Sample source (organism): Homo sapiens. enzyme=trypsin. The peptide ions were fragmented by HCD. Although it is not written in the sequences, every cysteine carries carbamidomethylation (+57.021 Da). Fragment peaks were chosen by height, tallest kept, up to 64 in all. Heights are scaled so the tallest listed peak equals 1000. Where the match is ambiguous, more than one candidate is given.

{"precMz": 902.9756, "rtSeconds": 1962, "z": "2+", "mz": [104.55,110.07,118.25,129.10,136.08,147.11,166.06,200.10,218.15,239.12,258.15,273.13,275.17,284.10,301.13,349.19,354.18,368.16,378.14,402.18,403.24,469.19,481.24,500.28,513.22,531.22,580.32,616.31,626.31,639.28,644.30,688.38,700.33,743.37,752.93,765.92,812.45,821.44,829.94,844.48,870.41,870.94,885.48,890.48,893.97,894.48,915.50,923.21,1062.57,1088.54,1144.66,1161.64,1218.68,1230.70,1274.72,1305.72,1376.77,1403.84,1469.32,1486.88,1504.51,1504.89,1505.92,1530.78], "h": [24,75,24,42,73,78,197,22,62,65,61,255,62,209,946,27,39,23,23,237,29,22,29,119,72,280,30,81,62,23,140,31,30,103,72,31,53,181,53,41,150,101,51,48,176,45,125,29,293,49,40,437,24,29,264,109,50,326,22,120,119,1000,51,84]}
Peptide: YHTEIVFARTSPQQK 0.99
Modified residues: none
Cleavages seen: 11 of 14
Neutral mass: 1803.937 Da
Residues whose order the peaks leave open: R9-S11, P12-Q13
Peak assignments: 301.13: b2, 1161.64: y10, 1062.57: y9, 531.22: b4, 1274.72: y11, 273.13: a2, 402.18: b3, 821.44: y14 2+, 893.97: precursor-H2O 2+, 644.30: b5, 915.50: y8, 500.28: y4, 743.37: b6, 1530.78: b13, 616.31: a5, 147.11: y1, 110.07: imm H, 136.08: imm Y, 275.17: y2, 258.15: y2-NH3, 129.10: y1-H2O, 481.24: b8 2+, 368.16: int HTE